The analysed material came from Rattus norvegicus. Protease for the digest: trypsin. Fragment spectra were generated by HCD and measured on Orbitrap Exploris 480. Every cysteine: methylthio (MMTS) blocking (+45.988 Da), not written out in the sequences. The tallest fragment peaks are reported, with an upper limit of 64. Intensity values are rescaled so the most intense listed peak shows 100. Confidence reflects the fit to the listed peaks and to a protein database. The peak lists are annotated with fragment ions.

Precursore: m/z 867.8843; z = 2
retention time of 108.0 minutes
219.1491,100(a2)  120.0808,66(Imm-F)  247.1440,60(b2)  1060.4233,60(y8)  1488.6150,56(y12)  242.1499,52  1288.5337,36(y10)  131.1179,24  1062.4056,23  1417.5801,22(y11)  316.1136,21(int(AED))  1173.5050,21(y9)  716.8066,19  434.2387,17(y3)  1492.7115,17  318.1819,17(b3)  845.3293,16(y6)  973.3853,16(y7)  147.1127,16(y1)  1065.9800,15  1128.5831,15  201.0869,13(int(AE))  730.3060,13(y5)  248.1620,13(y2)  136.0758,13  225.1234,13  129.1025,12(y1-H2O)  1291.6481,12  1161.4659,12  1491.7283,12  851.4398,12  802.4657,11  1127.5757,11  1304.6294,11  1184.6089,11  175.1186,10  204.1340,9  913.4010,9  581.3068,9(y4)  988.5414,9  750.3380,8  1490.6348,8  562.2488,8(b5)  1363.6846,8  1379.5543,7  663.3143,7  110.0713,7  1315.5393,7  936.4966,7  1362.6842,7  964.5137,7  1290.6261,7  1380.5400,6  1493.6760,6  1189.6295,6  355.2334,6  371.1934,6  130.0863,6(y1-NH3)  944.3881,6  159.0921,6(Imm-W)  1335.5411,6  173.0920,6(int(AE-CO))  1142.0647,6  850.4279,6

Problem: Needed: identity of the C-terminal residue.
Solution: Lysine, written K.

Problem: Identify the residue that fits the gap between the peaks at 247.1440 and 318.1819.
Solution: Spacing 71.0379 -> alanine (A), residue mass 71.0371.

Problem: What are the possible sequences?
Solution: FVAEDLSQDCFWTK 99%

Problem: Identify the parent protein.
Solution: Protein diaphanous homolog 1 (Diaph1, F1M775), residues 780 to 793.